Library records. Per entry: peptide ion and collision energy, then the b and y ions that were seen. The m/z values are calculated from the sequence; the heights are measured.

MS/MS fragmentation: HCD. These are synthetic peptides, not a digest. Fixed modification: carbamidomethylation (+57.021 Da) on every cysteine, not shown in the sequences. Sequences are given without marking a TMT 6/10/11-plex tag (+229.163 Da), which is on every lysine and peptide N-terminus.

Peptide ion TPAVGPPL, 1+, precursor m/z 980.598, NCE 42
229.1547 72 y2
326.2074 49 y3
331.2179 100 b1
383.2289 5 y4
428.2707 6 b2
499.3078 76 b3
598.3762 14 b4
655.3976 9 b5

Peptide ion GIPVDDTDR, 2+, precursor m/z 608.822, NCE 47
175.1190 100 y1
287.1917 97 b1
290.1459 7 y2
391.1936 49 y3
400.2757 61 b2
497.3285 3 b3
506.2205 22 y4
596.3969 4 b4
621.2474 2 y5
711.4238 4 b5
720.3159 2 y6
817.3687 6 y7
826.4508 4 b6

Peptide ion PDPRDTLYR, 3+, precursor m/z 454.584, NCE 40
175.1190 44 y1
327.2230 2 b1
338.1823 4 y2
412.2247 5 y6++
442.2499 100 b2
451.2664 4 y3
460.7511 58 y7++
539.3027 7 b3
552.3140 19 y4
667.3409 21 y5

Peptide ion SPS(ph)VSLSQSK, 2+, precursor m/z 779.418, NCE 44
317.2022 100 b1
376.2757 43 y1
414.2550 6 b2
463.3078 44 y2
591.3663 18 y3
678.3984 32 y4
791.4824 10 y5
878.5145 15 y6
977.5829 4 y7

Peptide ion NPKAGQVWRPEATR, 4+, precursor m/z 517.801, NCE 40
175.1190 76 y1
276.1666 5 y2
287.1532 9 y5++
344.2131 64 b1
347.2037 32 y3
365.2037 2 y6++
399.7655 21 b3++
435.2841 16 b4++
441.2659 2 b2
458.2434 6 y7++
463.7948 31 b5++
476.2463 9 y4
499.3015 17 b9+++
507.7776 4 y8++
527.8241 89 b6++
531.6523 1 b10+++
543.3125 4 y12+++
573.2991 100 y5
574.6666 29 b11+++
575.6635 57 y13+++
577.3583 40 b7++
598.3456 5 b12+++
600.3176 8 y10++
632.0281 21 b13+++
635.8362 16 y11++
670.3979 13 b8++
814.4651 2 y12++
862.9915 5 y13++
1054.6410 2 b6

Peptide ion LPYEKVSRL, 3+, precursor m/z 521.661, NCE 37
132.1019 4 y1
343.2543 55 b1
375.2350 2 y3
416.2843 12 y5++
440.3070 2 b2
474.3035 3 y4
480.8056 3 y6++
545.3391 36 b5++
562.3373 3 y7++
594.8733 15 b6++
603.3704 8 b3
610.8636 100 y8++
638.3893 12 b7++
732.4130 4 b4
1220.7201 2 y8

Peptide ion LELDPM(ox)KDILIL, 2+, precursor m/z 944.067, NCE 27
343.2543 6 b1
472.2969 9 b2
585.3809 6 b3
651.3806 3 b7++
700.4079 69 b4
708.8941 36 b8++
765.4361 28 b9++
821.9781 64 b10++
878.5201 100 b11++
1187.7271 22 y8
1302.7540 2 y9
1415.8381 2 y10

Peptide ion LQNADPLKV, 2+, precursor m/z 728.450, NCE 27
343.2543 13 b1
471.3128 8 b2
475.3441 5 y2
585.3558 4 b3
656.3929 6 b4
669.9109 31 b8++
685.4810 100 y4
771.4199 99 b5
800.5079 5 y5
871.5450 3 y6
981.5566 2 b7
985.5880 3 y7
1113.6465 5 y8

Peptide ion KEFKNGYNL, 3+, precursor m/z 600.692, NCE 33
132.1019 7 y1
246.1448 40 y2
294.2177 40 b1++
358.7390 100 b2++
432.2732 20 b3++
587.4281 7 b1
610.9022 60 b4++
667.9236 27 b5++
696.4343 47 b6++
716.4707 7 b2
777.9660 67 b7++
834.9875 33 b8++
937.5305 13 y6
1084.5989 27 y7
1213.6415 13 y8

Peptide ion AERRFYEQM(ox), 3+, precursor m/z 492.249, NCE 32
166.0532 32 y1
293.6791 3 b3++
294.1118 7 y2
301.2073 3 b1
371.7297 8 b4++
430.2499 25 b2
523.2478 8 y7++
526.7956 10 b6++
591.3169 100 b7++
655.3462 49 b8++

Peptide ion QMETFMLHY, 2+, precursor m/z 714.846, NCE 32
319.1401 52 y2
358.2288 5 b1
432.2242 6 y3
489.2693 3 b2
563.2646 2 y4
618.3119 9 b3
624.3093 13 b8++
710.3331 1 y5
719.3596 21 b4
811.3807 1 y6
866.4280 59 b5
997.4684 100 b6
1071.4637 1 y8
1110.5525 80 b7

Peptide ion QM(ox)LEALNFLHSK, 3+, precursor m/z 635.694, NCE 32
120.0811 23 immonium F
300.6870 57 y3++
357.2290 12 y4++
358.2288 6 b1
376.2757 24 y1
430.7632 8 y5++
463.3078 81 y2
487.7847 7 y6++
505.2642 5 b2
544.3267 3 y7++
579.8453 4 y8++
600.3667 100 y3
618.3483 6 b3
644.3666 1 y9++
700.9086 2 y10++
713.4507 23 y4
721.8868 5 b10++
747.3909 15 b4
765.4028 2 b11++
774.4263 2 y11++
818.4280 33 b5
860.5192 7 y5
931.5120 15 b6
974.5621 6 y6
1045.5549 22 b7
1087.6461 1 y7
1192.6234 12 b8
1305.7074 10 b9

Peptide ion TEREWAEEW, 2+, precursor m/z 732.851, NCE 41
205.0972 100 y1
331.2179 54 b1
373.2057 67 b4++
460.2605 88 b2
466.2454 46 b5++
501.7639 50 b6++
566.2852 100 b7++
616.3616 17 b3
630.8065 38 b8++
745.4042 38 b4
931.4835 25 b5
1002.5206 25 b6
1005.4424 38 y7
1131.5632 33 b7
1260.6058 12 b8